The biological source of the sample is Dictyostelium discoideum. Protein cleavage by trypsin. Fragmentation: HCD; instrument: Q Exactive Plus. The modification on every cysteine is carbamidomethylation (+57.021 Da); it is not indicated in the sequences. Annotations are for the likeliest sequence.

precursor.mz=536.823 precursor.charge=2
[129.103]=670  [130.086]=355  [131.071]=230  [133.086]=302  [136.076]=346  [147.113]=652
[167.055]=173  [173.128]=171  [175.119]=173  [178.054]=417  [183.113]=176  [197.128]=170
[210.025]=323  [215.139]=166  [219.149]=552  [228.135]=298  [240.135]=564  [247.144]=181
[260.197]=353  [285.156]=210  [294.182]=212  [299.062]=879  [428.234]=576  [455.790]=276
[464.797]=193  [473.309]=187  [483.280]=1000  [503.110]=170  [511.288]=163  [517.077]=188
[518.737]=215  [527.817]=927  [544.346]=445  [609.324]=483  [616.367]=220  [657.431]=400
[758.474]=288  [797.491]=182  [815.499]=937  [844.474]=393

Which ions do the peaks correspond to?
  147.113 y1 +K
  260.197 y2 +I
  473.309 y4 +NV
  544.346 y5 +A
  657.431 y6 +I
  758.474 y7 +T
  815.499 y8 +G
  464.797 y9^2+ +L
  129.103 y1-H2O
  130.086 y1-NH3
  797.491 y8-H2O
  455.790 y9-H2O^2+
  240.135 b3-H2O
  511.288 b6-H2O
  527.817 precursor-H2O^2+
  285.156 int ANV

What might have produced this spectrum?
GSLGTIANVIK
Conf.: 99%

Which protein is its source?
ATPase subunit 4 (atp4, A9CLV8), residues 75 to 85.

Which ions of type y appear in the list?
y1, y2, y4, y5, y6, y7, y8 and y9.

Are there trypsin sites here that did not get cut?
Missed cleavages: none.

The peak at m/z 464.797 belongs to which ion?
Peak at m/z 464.797, assigned y9^2+: the last 9 residues (LGTIANVIK), charge 2+.